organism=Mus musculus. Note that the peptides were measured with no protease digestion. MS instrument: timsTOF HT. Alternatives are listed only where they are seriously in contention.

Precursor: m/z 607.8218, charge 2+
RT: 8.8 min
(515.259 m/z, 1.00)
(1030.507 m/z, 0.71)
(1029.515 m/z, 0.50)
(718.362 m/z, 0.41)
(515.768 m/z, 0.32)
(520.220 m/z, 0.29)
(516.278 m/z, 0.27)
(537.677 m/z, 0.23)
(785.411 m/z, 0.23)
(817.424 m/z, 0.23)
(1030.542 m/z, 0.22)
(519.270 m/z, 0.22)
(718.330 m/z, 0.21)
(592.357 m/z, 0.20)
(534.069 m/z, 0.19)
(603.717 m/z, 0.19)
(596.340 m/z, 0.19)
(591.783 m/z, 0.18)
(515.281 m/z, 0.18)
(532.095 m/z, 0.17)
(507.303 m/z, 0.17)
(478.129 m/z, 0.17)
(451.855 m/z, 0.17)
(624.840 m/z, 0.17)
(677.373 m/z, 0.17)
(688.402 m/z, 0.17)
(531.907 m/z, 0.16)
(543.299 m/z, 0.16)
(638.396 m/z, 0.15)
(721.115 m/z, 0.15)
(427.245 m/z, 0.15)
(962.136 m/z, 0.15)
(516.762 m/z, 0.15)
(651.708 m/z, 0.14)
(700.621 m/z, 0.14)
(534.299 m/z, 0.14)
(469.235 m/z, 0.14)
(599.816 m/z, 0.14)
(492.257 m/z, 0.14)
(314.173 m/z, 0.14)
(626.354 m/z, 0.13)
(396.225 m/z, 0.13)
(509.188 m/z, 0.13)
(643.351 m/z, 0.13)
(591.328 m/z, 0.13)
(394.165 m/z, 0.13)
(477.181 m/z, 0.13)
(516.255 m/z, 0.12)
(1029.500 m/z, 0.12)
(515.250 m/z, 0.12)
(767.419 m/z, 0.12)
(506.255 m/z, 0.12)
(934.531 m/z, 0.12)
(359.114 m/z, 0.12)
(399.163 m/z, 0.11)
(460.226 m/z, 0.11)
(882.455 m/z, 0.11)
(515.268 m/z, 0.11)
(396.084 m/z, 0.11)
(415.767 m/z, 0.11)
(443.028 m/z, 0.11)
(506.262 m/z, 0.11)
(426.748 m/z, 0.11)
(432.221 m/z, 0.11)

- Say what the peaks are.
  314.173 [int(DVV)], 506.255 [y9-H2O++], 515.259 [y9++], 520.220 [y4], 534.299 [b10++], 596.340 [b6], 718.362 [y6], 817.424 [y7], 934.531 [b9-H2O], 1029.515 [y9]

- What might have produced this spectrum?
  GKPDVVVKEDE (confidence 0.99)

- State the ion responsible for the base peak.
  The ion observed at m/z 515.259 is y9++. It represents the last 9 residues (PDVVVKEDE), charge 2+.